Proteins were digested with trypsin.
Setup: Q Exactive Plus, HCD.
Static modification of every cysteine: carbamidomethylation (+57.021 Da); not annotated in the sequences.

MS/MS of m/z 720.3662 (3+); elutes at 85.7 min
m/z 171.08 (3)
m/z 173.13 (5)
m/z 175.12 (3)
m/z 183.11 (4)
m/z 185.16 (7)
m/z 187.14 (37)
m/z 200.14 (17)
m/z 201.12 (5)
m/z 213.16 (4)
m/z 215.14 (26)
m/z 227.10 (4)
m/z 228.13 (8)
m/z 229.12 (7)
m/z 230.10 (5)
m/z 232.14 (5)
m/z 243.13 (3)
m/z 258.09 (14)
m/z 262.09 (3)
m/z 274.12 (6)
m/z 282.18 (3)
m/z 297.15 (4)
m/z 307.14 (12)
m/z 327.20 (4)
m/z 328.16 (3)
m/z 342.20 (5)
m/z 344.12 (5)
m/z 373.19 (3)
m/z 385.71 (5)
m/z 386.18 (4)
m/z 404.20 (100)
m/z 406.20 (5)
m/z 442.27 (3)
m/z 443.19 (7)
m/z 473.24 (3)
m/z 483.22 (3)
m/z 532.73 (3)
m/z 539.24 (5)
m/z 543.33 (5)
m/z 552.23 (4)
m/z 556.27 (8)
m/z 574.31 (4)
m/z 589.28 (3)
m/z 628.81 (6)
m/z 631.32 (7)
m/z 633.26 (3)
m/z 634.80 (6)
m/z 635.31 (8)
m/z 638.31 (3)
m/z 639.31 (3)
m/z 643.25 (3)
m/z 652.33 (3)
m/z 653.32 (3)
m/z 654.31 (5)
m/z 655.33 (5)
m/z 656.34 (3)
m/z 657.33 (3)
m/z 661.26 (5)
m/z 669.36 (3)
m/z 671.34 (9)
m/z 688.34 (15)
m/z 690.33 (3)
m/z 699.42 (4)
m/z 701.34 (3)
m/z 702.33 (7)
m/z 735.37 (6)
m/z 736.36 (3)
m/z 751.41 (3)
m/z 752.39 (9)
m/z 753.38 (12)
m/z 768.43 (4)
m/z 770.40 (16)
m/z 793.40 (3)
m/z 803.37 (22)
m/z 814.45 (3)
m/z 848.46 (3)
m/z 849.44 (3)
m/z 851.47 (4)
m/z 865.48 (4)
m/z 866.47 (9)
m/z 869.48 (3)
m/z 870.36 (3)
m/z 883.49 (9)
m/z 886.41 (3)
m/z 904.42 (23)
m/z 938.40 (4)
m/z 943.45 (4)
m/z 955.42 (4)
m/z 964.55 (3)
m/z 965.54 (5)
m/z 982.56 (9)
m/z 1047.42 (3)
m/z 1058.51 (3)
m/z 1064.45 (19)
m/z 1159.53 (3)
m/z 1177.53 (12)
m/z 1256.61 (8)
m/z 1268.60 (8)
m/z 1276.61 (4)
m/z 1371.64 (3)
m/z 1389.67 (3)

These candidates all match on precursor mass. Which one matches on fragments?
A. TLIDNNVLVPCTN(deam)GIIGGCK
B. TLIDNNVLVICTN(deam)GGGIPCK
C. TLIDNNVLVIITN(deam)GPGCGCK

Candidate B, TLIDNNVLVICTN(deam)GGGIPCK. Ion types: b and y; matched: 10 for A, 16 for B and 12 for C.

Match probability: 99%
What each peak is:
internal-VL-CO: 185.16
a2: 187.14
internal-ID-CO: 201.12
internal-VL: 213.16
b2: 215.14
internal-GGI: 228.13
internal-ID: 229.12
internal-PC-CO: 230.10
internal-PC: 258.09
internal-CT: 262.09
internal-IC: 274.12
y2: 307.14
internal-NVL: 327.20
internal-NNV: 328.16
internal-LID: 342.20
internal-DNN: 344.12
internal-VIC: 373.19
y3: 404.20
internal-DNNV: 443.19
y10(2+): 532.73
y11(2+): 589.28
y6: 631.32
b6-H2O: 653.32
b6-NH3: 654.31
b6: 671.34
y7: 688.34
b7-H2O: 752.39
b7-NH3: 753.38
b7: 770.40
y8: 803.37
b8-H2O: 865.48
b8-NH3: 866.47
b8: 883.49
y9-H2O: 886.41
y9: 904.42
b9-H2O: 964.55
b9-NH3: 965.54
b9: 982.56
y10-NH3: 1047.42
y10: 1064.45
y11-H2O: 1159.53
y11: 1177.53
y12: 1276.61